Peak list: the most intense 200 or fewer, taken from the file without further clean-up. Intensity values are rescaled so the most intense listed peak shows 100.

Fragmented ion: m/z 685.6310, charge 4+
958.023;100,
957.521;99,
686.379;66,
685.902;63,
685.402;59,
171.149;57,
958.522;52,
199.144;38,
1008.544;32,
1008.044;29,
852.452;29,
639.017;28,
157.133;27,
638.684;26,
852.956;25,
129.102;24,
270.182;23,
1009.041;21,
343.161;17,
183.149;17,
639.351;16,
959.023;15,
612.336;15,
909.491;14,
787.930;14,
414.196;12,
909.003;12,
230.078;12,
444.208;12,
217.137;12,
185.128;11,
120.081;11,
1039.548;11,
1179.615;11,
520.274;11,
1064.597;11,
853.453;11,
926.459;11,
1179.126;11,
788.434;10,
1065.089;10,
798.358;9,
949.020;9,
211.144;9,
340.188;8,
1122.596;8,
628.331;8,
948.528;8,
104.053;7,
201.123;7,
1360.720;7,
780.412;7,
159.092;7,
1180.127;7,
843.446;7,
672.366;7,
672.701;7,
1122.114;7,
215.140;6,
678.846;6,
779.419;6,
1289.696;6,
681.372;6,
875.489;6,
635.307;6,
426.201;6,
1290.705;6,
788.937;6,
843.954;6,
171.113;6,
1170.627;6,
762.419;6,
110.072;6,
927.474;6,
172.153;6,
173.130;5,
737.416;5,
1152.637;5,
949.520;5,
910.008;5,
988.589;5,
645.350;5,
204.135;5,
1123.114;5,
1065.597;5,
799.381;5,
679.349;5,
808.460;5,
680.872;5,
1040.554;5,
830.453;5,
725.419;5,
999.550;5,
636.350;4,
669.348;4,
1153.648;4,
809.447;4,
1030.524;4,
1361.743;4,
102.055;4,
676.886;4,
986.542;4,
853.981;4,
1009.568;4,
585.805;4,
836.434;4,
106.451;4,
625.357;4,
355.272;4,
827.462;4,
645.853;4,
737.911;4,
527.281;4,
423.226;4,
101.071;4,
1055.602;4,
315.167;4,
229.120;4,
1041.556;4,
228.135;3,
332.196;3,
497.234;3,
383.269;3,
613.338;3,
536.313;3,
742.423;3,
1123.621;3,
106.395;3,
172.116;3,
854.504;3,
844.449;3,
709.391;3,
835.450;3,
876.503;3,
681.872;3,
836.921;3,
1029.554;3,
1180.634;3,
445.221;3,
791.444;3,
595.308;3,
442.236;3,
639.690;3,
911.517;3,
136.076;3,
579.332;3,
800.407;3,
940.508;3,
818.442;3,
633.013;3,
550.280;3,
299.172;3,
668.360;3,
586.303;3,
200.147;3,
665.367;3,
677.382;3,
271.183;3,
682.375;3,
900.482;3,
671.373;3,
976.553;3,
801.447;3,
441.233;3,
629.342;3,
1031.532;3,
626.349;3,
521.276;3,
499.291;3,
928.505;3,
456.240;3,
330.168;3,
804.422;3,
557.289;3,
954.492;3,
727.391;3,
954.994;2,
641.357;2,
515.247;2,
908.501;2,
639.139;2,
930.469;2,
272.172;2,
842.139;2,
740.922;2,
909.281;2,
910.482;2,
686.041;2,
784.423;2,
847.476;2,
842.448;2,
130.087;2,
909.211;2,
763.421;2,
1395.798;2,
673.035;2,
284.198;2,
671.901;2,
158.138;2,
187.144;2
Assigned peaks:
| m/z | ion |
|---|---|
| 204.135 | y2 +GK |
| 332.196 | y3 +Q |
| 520.274 | y5 +ST |
| 635.307 | y6 +D |
| 798.358 | y7 +Y |
| 926.459 | y8 +K |
| 1039.548 | y9 +L |
| 1152.637 | y10 +L |
| 1289.696 | y11 +H |
| 645.350 | y11^2 |
| 1360.720 | y12 +A |
| 680.872 | y12^2 |
| 737.416 | y13^2 +I |
| 787.930 | y14^2 +T |
| 852.452 | y15^2 +E |
| 909.003 | y16^2 +I |
| 957.521 | y17^2 +P |
| 638.684 | y17^3 |
| 1008.044 | y18^2 +T |
| 672.366 | y18^3 |
| 1064.597 | y19^2 +L |
| 1122.114 | y20^2 +D |
| 1179.126 | y21^2 +N |
| 199.144 | b2 +VV |
| 270.182 | b3 +A |
| 383.269 | b4 +I |
| 612.336 | b6 +ND |
| 725.419 | b7 +L |
| 129.102 | y1-H2O |
| 130.087 | y1-NH3 |
| 315.167 | y3-NH3 |
| 636.350 | y11-H2O^2 |
| 779.419 | y14-NH3^2 |
| 843.446 | y15-H2O^2 |
| 900.482 | y16-NH3^2 |
| 948.528 | y17-H2O^2 |
| 999.550 | y18-NH3^2 |
| 1055.602 | y19-H2O^2 |
| 1170.627 | y21-NH3^2 |
| 595.308 | b6-NH3 |
| 808.460 | b8-H2O |
| 809.447 | b8-NH3 |
| 1361.743 | b13-H2O |
| 171.149 | a2 |
| 355.272 | a4 |
| 681.372 | parent-NH3^4 |
| 157.133 | int(AI-CO) |
| 171.113 | int(VA) |
| 183.149 | int(PI-CO) |
| 185.128 | int(AI) |
| 187.144 | int(LT-CO) |
| 201.123 | int(DL-CO) |
| 211.144 | int(PI) |
| 215.140 | int(LT) |
| 228.135 | int(IN) |
| 229.120 | int(DL) |
| 230.078 | int(ND) |
| 284.198 | int(VAI) |
| 299.172 | int(AIN) |
| 330.168 | int(DLT) |
| 340.188 | int(PIE) |
| 343.161 | int(IND) |
| 414.196 | int(AIND) |
| 441.233 | int(TPIE) |
| 444.208 | int(NDLT) |
| 625.357 | int(PIETIA) |
| 101.071 | Imm-Q |
| 102.055 | Imm-E |
| 110.072 | Imm-H |
| 136.076 | Imm-Y |
| 158.138 | int(AI-CO) M+1 |
| 172.153 | a2 M+1 |
| 200.147 | b2 M+1 |
| 271.183 | b3 M+1 |
| 521.276 | y5 M+1 |
| 613.338 | b6 M+1 |
| 639.017 | y17^3 M+1 |
| 639.351 | y17^3 M+2 |
| 639.690 | y17^3 M+3 |
| 645.853 | y11^2 M+1 |
| 672.701 | y18^3 M+1 |
| 673.035 | y18^3 M+2 |
| 737.911 | y13^2 M+1 |
| 788.434 | y14^2 M+1 |
| 788.937 | y14^2 M+2 |
| 843.954 | y15-H2O^2 M+1 |
| 844.449 | y15-H2O^2 M+2 |
| 852.956 | y15^2 M+1 |
| 853.453 | y15^2 M+2 |
| 958.023 | y17^2 M+1 |
| 958.522 | y17^2 M+2 |
| 959.023 | y17^2 M+3 |
| 1008.544 | y18^2 M+1 |
| 1009.041 | y18^2 M+2 |
| 1040.554 | y9 M+1 |
| 1041.556 | y9 M+2 |
| 1153.648 | y10 M+1 |
| 1290.705 | y11 M+1 |
Best match: VVAINDLTPIETIAHLLKYDSTQGK (confidence 99%)
Modifications: none
Formula: C123H203N31O39
Calculated mass: 2738.4854 Da
Error: +3.4 ppm
Taxon: Akkermansia muciniphila
Observed mass: 2738.495 Da
Residues whose order the peaks leave open: S21-T22, G24-K25

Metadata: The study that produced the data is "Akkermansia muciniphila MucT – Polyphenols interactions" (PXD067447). Sample source (organism): Akkermansia muciniphila ATCC BAA-835. Experimental condition: strain: MucT (ATCC BAA-835); material: cells; medium: basal medium; treatment: vehicle control; time: 21 h. enzyme=trypsin. Mass spectrometer Orbitrap Exploris 480, fragmentation HCD.